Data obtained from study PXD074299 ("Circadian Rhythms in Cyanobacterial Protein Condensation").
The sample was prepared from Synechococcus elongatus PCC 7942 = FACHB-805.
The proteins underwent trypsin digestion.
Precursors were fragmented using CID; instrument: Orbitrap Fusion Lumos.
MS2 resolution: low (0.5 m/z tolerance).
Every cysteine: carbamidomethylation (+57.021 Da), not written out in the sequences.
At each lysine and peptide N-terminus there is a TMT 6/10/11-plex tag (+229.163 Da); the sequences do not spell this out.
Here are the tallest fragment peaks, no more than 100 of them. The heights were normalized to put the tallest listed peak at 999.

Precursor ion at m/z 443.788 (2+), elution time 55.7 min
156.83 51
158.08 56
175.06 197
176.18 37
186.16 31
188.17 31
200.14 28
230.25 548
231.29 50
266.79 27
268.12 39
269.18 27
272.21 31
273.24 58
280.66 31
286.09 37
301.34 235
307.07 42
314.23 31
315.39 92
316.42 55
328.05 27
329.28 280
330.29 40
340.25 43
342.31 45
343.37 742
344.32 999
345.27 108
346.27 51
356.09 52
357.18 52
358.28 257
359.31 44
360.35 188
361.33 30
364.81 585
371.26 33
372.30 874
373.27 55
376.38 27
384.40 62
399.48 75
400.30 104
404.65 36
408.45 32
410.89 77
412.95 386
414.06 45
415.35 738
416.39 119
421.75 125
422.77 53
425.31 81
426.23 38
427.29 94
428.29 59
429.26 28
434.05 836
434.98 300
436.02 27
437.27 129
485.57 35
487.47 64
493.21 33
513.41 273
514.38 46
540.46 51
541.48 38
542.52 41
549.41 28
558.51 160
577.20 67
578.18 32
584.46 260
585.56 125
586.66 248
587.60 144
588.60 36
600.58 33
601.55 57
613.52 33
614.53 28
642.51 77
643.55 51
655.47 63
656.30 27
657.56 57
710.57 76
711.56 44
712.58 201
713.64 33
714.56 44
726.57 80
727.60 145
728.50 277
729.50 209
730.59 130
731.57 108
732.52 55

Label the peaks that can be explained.
b1 at 301.34, b2 at 372.30, b4 at 542.52, b5 at 655.47, b6 at 712.58, a2 at 344.32, b2 iso1 at 373.27, b5 iso1 at 656.30, b6 iso1 at 713.64

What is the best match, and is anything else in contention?
AAGLLGR, 0.90

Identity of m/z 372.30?
m/z: 372.30 | Ion: b2 | Description: the first 2 residues (AA), charge 1+